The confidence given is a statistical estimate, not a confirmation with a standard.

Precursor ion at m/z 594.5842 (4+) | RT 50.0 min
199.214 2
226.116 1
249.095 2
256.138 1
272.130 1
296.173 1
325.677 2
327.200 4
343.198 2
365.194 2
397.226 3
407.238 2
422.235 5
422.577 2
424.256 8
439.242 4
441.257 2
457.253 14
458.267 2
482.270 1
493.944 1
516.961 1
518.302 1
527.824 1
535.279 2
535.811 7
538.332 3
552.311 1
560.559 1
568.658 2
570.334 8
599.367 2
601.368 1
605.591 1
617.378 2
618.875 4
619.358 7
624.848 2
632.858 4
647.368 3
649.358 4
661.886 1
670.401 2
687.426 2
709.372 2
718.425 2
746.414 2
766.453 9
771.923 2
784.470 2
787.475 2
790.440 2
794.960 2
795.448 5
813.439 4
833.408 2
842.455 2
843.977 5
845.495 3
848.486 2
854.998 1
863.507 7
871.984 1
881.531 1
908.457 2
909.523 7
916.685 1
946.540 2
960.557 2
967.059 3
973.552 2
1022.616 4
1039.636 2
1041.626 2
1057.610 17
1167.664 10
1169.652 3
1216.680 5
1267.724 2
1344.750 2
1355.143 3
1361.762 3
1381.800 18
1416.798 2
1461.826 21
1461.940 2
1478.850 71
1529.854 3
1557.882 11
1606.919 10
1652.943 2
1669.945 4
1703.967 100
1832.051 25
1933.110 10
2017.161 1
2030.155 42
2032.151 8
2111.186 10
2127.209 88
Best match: TM[+15.9949]PPTKPQPPARPPPPVLPANR, 0.99
Modifications: oxidation on M2
Monoisotopic mass: 2374.2944 Da
Backbone bonds with an ion: 14 of 21
Protein match: Programmed cell death 6-interacting protein (PDCD6IP, Q8WUM4)
Species: Homo sapiens
Observed mass: 2374.308 Da
Peak assignments:
1703.967: y16
2127.209: y20
1478.850: y14
2030.155: y19
1832.051: y17
1461.826: y14-NH3
1381.800: y13
1057.610: y10
457.253: y4
1606.919: y15
1933.110: y18
766.453: y7
424.256: PPTK internal
570.334: y5
863.507: y8
795.448: y15-NH3^2
843.977: y16-NH3^2
327.200: PTK internal
439.242: y4-H2O
967.059: y18^2
960.557: y9
1267.724: y12-NH3
568.658: y16^3
272.130: y2-NH3
552.311: PTKPQ internal
601.368: PPPPVL internal
226.116: PQ internal

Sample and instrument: Organism(s): Homo sapiens. The sample: material: esophageal biopsy. Digestion of the proteins employed trypsin. Recorded on timsTOF Pro 2.